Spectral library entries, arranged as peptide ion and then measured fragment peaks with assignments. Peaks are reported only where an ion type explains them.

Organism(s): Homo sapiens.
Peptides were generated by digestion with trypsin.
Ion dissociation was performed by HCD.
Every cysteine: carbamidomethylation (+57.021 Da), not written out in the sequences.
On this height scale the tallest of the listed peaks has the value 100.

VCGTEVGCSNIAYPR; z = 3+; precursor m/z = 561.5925
> m/z: 131.0817, height: 13, label: int. GT-28
> m/z: 133.0432, height: 20, label: imm. C(cam)
> m/z: 136.0759, height: 20, label: imm. Y
> m/z: 159.0767, height: 18, label: int. GT
> m/z: 175.1191, height: 23, label: y1
> m/z: 207.1130, height: 25, label: int. AY-28
> m/z: 218.0595, height: 7, label: int. CG
> m/z: 235.1078, height: 15, label: int. AY
> m/z: 255.1452, height: 18, label: y2-17
> m/z: 260.1064, height: 12, label: b2
> m/z: 272.1720, height: 33, label: y2
> m/z: 435.2353, height: 32, label: y3
> m/z: 506.2726, height: 100, label: y4
> m/z: 529.2073, height: 10, label: b5-18
> m/z: 547.2175, height: 25, label: b5
> m/z: 619.3560, height: 27, label: y5
> m/z: 628.2748, height: 8, label: b6-18
> m/z: 646.2852, height: 10, label: b6
> m/z: 733.4031, height: 16, label: y6
> m/z: 803.4049, height: 11, label: y7-17
> m/z: 820.4308, height: 21, label: y7
> m/z: 1037.4832, height: 9, label: y9
Match probability: 99%

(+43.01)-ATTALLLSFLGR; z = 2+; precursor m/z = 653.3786
> m/z: 115.0507, height: 5, label: b1
> m/z: 120.0812, height: 29, label: imm. F
> m/z: 157.1340, height: 14, label: int. AL-28
> m/z: 173.0922, height: 6, label: int. TA
> m/z: 175.1191, height: 23, label: y1
> m/z: 185.1287, height: 6, label: int. AL
> m/z: 198.0877, height: 14, label: b2-18
> m/z: 216.0983, height: 10, label: b2
> m/z: 232.1413, height: 20, label: y2
> m/z: 299.1351, height: 67, label: b3-18
> m/z: 317.1465, height: 13, label: b3
> m/z: 345.2245, height: 14, label: y3
> m/z: 370.1725, height: 98, label: b4-18
> m/z: 388.1831, height: 68, label: b4
> m/z: 492.2932, height: 35, label: y4
> m/z: 501.2674, height: 70, label: b5
> m/z: 579.3257, height: 100, label: y5
> m/z: 614.3525, height: 17, label: b6
> m/z: 692.4100, height: 100, label: y6
> m/z: 805.4943, height: 97, label: y7
> m/z: 918.5778, height: 88, label: y8
> m/z: 989.6137, height: 38, label: y9
> m/z: 1090.6617, height: 17, label: y10
Match probability: 99%

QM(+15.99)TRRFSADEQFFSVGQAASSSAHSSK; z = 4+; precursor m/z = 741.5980
> m/z: 110.0717, height: 68, label: imm. H
> m/z: 120.0811, height: 92, label: imm. F
> m/z: 129.1028, height: 24, label: y1-18
> m/z: 147.1131, height: 28, label: y1
> m/z: 186.0876, height: 31, label: int. GQ
> m/z: 321.1781, height: 21, label: y3
> m/z: 555.2631, height: 39, label: b9^2
> m/z: 583.2668, height: 19, label: b14^3
> m/z: 583.6024, height: 25, label: b14^3+i
> m/z: 616.3031, height: 24, label: y6
> m/z: 683.8109, height: 49, label: b11^2
> m/z: 701.6619, height: 18, label: b18^3
> m/z: 703.3340, height: 36, label: y7
> m/z: 757.3465, height: 64, label: b12^2
> m/z: 790.3708, height: 100, label: y8
> m/z: 819.3950, height: 22, label: b6-17
> m/z: 830.8709, height: 53, label: b13^2
> m/z: 861.4069, height: 84, label: y9
> m/z: 865.3922, height: 85, label: b14-18^2
> m/z: 874.3966, height: 82, label: b14^2
> m/z: 915.4229, height: 19, label: y10-17
> m/z: 923.9313, height: 47, label: b15^2
> m/z: 932.4457, height: 73, label: y10
> m/z: 952.4337, height: 38, label: b16^2
> m/z: 1016.4690, height: 31, label: b17^2
> m/z: 1117.5277, height: 31, label: y12
Match probability: 99%

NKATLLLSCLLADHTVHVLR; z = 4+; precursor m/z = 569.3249
> m/z: 110.0718, height: 28, label: imm. H
> m/z: 133.0429, height: 21, label: imm. C(cam)
> m/z: 173.1286, height: 26, label: int. LS-28
> m/z: 175.1191, height: 9, label: y1
> m/z: 185.1277, height: 10, label: int. LA
> m/z: 199.1806, height: 19, label: int. LL-28
> m/z: 201.1245, height: 9, label: int. LS
> m/z: 227.1746, height: 11, label: int. LL
> m/z: 248.0703, height: 18, label: int. SC
> m/z: 478.5946, height: 9, label: y12^3
> m/z: 488.7716, height: 19, label: y8^2
> m/z: 515.2862, height: 10, label: y9-18^2
> m/z: 524.2834, height: 40, label: y9^2
> m/z: 528.3134, height: 38, label: b5
> m/z: 580.8298, height: 70, label: y10^2
> m/z: 641.4006, height: 75, label: b6
> m/z: 717.3869, height: 37, label: y12^2
> m/z: 724.4418, height: 19, label: y6
> m/z: 752.3860, height: 9, label: y13-17^2
> m/z: 754.4821, height: 10, label: b7
> m/z: 760.9026, height: 100, label: y13^2
> m/z: 1047.5709, height: 17, label: y9
Match probability: 99%

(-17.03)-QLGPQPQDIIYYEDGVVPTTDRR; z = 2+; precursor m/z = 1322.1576
> m/z: 175.1195, height: 18, label: y1
> m/z: 226.1186, height: 13, label: int. PQ
> m/z: 283.1401, height: 13, label: int. GPQ
> m/z: 313.2095, height: 11, label: y2-18
> m/z: 331.2206, height: 70, label: y2
> m/z: 341.1455, height: 28, label: int. PQD
> m/z: 396.2248, height: 16, label: int. LGPQ
> m/z: 454.2301, height: 28, label: int. PQDI
> m/z: 507.2567, height: 30, label: b5
> m/z: 567.3141, height: 20, label: int. PQDII
> m/z: 728.3700, height: 29, label: y6-17
> m/z: 732.3704, height: 11, label: b7
> m/z: 745.3973, height: 12, label: y6
> m/z: 826.4487, height: 11, label: y7-18
> m/z: 827.4376, height: 9, label: y7-17
> m/z: 844.4562, height: 13, label: y7
> m/z: 847.3939, height: 30, label: b8
> m/z: 898.9631, height: 100, label: y15^2
> m/z: 960.4777, height: 26, label: b9
> m/z: 982.5428, height: 38, label: y9-18
> m/z: 1000.5547, height: 96, label: y9
> m/z: 1069.0334, height: 18, label: y18^2
> m/z: 1073.5690, height: 24, label: b10
> m/z: 1236.6211, height: 8, label: b11
> m/z: 1313.1687, height: 21, label: precursor-18^2
> m/z: 1313.6455, height: 26, label: precursor-17^2
> m/z: 1666.8062, height: 6, label: y14-17
Match probability: 99%